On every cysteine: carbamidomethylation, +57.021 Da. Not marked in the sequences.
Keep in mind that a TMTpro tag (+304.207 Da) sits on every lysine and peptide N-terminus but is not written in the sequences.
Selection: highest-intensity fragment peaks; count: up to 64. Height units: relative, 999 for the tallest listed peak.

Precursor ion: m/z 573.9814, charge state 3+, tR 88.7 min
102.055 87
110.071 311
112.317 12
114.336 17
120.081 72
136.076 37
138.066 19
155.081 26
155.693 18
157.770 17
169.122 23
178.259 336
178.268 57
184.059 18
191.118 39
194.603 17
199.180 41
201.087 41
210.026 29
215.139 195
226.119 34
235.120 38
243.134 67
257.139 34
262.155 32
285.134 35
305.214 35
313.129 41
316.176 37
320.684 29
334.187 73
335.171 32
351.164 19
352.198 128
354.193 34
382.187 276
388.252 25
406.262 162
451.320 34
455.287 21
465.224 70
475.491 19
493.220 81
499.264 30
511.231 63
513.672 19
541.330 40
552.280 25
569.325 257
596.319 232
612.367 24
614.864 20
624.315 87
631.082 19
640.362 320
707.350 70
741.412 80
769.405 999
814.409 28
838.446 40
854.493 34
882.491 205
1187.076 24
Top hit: TYAEILEPFHPV
P(correct): 99%
Not ruled out: none found
Modifications: only the fixed ones
Elemental formula: C76[13C]7H123N15[15N]2O22
Theoretical neutral mass: 1718.9204 Da
Matched intensity: 74%
Backbone bonds with an ion: 9 of 11
Protein: NADH dehydrogenase [ubiquinone] 1 subunit C2 (Ndufc2, Q9CQ54)
Residues whose order the peaks leave open: L6-E7, P11-V12
Peak assignments:
- y2 +PV, 215.139
- y3 +H, 352.198
- y4 +F, 499.264
- y5 +P, 596.319
- y7 +LE, 838.446
- b1 +T, 406.262
- b2 +Y, 569.325
- b3 +A, 640.362
- b4 +E, 769.405
- b5 +I, 882.491
- y3-H2O, 334.187
- y6-H2O, 707.350
- a2, 541.330
- a3, 612.367
- a4, 741.412
- a5, 854.493
- int(AE), 201.087
- int(HP), 235.120
- int(EI), 243.134
- int(FH-CO), 257.139
- int(FH), 285.134
- int(PFH), 382.187
- int(EPFH), 511.231
- E immonium, 102.055
- H immonium, 110.071
- F immonium, 120.081
- Y immonium, 136.076
- whole tag, 305.214

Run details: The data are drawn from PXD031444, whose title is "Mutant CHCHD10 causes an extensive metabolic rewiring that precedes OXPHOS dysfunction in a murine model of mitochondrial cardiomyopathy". The origin of the sample is Mus musculus. The peptides result from digestion with trypsin. Setup: Orbitrap Fusion Lumos, HCD.